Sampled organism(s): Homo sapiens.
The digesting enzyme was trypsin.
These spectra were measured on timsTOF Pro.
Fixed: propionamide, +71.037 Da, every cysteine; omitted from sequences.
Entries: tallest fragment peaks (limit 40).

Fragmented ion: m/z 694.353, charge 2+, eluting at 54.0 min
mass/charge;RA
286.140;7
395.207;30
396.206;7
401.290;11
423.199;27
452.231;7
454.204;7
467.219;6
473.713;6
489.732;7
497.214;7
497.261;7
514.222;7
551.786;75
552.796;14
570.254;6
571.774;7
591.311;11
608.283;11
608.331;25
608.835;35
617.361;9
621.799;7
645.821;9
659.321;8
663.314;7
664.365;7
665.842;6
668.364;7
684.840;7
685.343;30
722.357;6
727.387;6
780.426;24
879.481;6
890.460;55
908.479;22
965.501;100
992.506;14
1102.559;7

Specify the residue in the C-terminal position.
R = arginine.

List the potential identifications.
{"GDIHGQYTDLLR": 0.99}

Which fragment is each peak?
401.290 → y3
617.361 → y5
780.426 → y6
908.479 → y7
965.501 → y8
1102.559 → y9
551.786 → y9 2+
608.331 → y10 2+
665.842 → y11 2+
286.140 → b3
423.199 → b4
608.283 → b6
890.460 → y7-H2O
395.207 → a4
685.343 → parent-H2O 2+
608.835 → y10 2+ M+1

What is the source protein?
Serine/threonine-protein phosphatase PP1-beta catalytic subunit (PPP1CB, P62140), residues 62 to 73.

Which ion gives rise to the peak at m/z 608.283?
That peak, m/z 608.283, is b6: the first 6 residues (GDIHGQ), charge 1+.

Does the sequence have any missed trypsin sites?
Zero missed sites.

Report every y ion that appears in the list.
y3, y5, y6, y7, y8, y9, y10 and y11.